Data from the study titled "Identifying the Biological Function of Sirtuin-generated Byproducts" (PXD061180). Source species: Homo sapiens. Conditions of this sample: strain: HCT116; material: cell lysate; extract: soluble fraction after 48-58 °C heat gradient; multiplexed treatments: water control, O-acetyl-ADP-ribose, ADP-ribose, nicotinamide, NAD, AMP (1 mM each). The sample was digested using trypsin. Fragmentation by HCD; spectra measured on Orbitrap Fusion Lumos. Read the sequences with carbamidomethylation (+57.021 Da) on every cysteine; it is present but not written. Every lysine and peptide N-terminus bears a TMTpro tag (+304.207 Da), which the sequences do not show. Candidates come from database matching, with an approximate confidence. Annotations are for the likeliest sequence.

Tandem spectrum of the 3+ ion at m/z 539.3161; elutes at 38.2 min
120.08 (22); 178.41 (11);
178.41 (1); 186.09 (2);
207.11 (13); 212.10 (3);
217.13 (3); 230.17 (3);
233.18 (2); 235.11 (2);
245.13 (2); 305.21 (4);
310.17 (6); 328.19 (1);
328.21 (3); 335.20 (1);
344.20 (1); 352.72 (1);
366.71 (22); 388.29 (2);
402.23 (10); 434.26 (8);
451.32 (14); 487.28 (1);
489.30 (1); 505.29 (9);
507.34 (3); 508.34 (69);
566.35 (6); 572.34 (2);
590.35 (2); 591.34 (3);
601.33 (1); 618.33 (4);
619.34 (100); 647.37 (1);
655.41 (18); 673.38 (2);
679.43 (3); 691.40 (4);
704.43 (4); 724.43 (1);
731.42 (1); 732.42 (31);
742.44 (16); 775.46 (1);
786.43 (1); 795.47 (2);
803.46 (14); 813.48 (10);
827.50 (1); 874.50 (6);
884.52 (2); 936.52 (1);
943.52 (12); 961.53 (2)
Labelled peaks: 120.08 imm. F; 186.09 internal AN; 207.11 internal SF-CO; 235.11 internal SF; 305.21 intact tag; 328.21 y3²⁺; 434.26 b1; 451.32 y1; 487.28 b2-H2O; 505.29 b2; 508.34 y2; 591.34 a3; 601.33 b3-H2O; 619.34 b3; 655.41 y3; 704.43 a4; 724.43 y4-H2O; 732.42 b4; 742.44 y4; 775.46 a5; 786.43 b5-NH3; 795.47 y5-H2O; 803.46 b5; 813.48 y5; 874.50 b6; 884.52 y6; 943.52 b7-H2O; 961.53 b7
Proposed peptide: EANLAASFGK
Match confidence: confident
Alternative assignments: none
Modified residues: only the fixed ones
Formula: C60[13C]14H120N14[15N]4O21
Calculated monoisotopic mass: 1614.9227 Da
Precursor mass error: +2.4 ppm
Intensity explained: 79%
Cleavages seen: 9 of 9
Protein: Dihydrolipoyl dehydrogenase, mitochondrial (DLD, P09622)